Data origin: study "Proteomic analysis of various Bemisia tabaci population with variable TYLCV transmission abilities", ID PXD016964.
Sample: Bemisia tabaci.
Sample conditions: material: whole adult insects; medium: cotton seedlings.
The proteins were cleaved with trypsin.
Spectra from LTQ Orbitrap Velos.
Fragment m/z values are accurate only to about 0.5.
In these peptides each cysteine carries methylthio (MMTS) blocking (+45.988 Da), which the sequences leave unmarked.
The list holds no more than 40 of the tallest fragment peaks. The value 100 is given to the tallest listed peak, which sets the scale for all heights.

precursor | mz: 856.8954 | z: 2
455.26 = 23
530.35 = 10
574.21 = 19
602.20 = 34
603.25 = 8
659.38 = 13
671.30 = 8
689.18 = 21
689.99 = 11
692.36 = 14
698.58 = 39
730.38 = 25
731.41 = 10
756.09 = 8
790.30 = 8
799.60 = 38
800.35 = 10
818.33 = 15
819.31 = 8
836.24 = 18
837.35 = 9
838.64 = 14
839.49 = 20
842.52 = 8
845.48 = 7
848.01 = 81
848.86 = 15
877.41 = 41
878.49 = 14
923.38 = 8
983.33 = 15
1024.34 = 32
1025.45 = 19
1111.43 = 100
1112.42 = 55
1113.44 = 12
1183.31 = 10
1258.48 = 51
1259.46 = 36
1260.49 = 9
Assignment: DSDHFSFFAEELIR
Match probability: 0.99
Elemental formula: C78H109N19O25
Mass error: -4.6 ppm
Share of listed intensity explained: 84%
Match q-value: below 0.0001
Source protein: Eukaryotic translation initiation factor 3 subunit J (BEMITA_LOCUS10201, A0A9P0AIS3)
Organism: Bemisia tabaci
Observed mass: 1711.776 Da
Annotation: 1111.43: y9; 848.01: precursor-H2O^2+; 1112.42: y9 iso1; 1258.48: y10; 877.41: y7; 698.58: y11^2+; 799.60: y13^2+; 1259.46: y10 iso1; 602.20: b5; 1024.34: y8; 730.38: y6; 689.18: b6; 1025.45: y8 iso1; 574.21: a5; 836.24: b7; 818.33: b7-H2O; 983.33: b8; 878.49: y7 iso1; 659.38: y5; 689.99: b6 iso1; 1183.31: b10; 530.35: y4; 731.41: y6 iso1; 837.35: b7 iso1; 603.25: b5 iso1; 671.30: b6-H2O; 756.09: y12^2+; 790.30: y13-H2O^2+; 819.31: b7-H2O iso1